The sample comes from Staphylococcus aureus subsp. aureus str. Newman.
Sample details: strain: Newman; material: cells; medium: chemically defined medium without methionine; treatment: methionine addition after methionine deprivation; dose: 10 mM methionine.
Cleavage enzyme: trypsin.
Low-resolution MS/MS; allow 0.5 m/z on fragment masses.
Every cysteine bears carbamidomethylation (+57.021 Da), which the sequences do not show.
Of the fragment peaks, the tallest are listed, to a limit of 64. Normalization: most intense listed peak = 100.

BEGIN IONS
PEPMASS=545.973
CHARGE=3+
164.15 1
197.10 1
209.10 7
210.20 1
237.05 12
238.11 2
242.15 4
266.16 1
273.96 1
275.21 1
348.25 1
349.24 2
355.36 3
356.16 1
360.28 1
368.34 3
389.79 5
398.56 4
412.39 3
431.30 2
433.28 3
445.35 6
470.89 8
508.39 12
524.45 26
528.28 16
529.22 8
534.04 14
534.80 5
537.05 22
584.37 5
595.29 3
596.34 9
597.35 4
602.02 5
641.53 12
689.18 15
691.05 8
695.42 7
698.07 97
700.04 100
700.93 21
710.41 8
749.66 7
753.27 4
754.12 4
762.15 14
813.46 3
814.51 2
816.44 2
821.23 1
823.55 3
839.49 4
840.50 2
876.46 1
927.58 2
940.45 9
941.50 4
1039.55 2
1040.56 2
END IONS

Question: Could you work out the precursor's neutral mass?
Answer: It comes to 1634.897 Da, via (m/z − 1.00728) × 3.

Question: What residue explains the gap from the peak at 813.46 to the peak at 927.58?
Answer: The residue matching the gap of 114.12 is asparagine (N), residue mass 114.04.

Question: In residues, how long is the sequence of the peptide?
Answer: Length: 14 residues.

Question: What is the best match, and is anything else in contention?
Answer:
  IKLNTNENYTGLKK (99%)

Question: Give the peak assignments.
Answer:
698.07: y12++
537.05: b9-H2O++
528.28: y5-H2O
689.18: y12-H2O++ or y12-NH3++
534.04: y9++
762.15: y13++
508.39: y13+++
641.53: y11++
596.34: b10++
445.35: y4
584.37: y10++
242.15: b2
412.39: y7++
823.55: y7
813.46: b7
927.58: b8

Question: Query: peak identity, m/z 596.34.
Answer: m/z 596.34 is assigned as b10++, that is, the first 10 residues (IKLNTNENYT), charge 2+.

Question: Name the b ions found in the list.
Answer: b2, b7, b8 and b10.

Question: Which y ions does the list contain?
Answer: y4, y7, y9, y10, y11, y12 and y13.